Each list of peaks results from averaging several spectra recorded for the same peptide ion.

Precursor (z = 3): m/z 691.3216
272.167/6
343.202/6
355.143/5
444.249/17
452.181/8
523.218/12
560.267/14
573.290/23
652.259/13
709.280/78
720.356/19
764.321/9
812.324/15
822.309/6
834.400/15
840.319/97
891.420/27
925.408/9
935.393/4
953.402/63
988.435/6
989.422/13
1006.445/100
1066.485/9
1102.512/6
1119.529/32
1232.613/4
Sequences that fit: {"HAQDAEGMLIN(+0.98)GNFETAPR": "99%"}
Matched intensity: 98% | Bonds covered: 14 of 18
Annotation: 272.167: y2 | 343.202: y3 | 355.143: b7++ | 444.249: y4 | 452.181: b4 | 523.218: b5 | 560.267: y10++ | 573.290: y5 | 652.259: b6 | 709.280: b7 | 720.356: y6 | 812.324: a8 | 822.309: b8-H2O | 834.400: y7 | 840.319: b8 | 891.420: y8 | 925.408: a9 | 935.393: b9-H2O | 953.402: b9 | 988.435: y9-H2O | 989.422: y9-NH3 | 1006.445: y9 | 1066.485: b10 | 1119.529: y10 | 1232.613: y11

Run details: The sample under study is from Zea mays. The method of fragmentation was CID.